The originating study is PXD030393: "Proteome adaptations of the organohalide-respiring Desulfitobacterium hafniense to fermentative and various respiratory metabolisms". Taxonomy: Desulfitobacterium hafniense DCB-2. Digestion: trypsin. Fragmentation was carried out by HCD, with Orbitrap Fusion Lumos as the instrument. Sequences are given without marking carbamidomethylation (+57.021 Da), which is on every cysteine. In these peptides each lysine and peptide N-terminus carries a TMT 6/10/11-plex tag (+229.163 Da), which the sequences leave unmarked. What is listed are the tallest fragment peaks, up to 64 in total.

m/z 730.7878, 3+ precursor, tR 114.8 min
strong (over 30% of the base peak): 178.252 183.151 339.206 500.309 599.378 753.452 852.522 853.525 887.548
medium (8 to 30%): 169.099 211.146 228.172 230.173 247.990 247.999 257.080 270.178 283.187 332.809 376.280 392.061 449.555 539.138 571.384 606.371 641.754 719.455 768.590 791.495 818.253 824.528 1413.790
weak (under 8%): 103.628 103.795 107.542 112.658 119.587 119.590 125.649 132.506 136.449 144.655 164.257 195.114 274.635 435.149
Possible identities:
* GVNVPGVPIQLPAITEK [very strong]
Modified residues: only the fixed ones; Molecular formula: C95[13C]8H174N22[15N]2O27; Calculated mass: 2189.3189 Da; Error: +10.3 ppm; Intensity explained: 52%; Bond coverage: 8 of 16; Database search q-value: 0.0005; Observed mass: 2189.342 Da; Order taken from the database: G1-N3, P5-G6, P8-L11, P12-A13, T15-E16
Fragment assignments: 376.280: y1 +K, 606.371: y3 +TE, 719.455: y4 +I, 887.548: y6 +PA, 500.309: b3 +GVN, 599.378: b4 +V, 753.452: b6 +PG, 852.522: b7 +V, 571.384: a4, 824.528: a7, 339.206: PIQ internal, 230.173: whole tag, 853.525: b7 isotope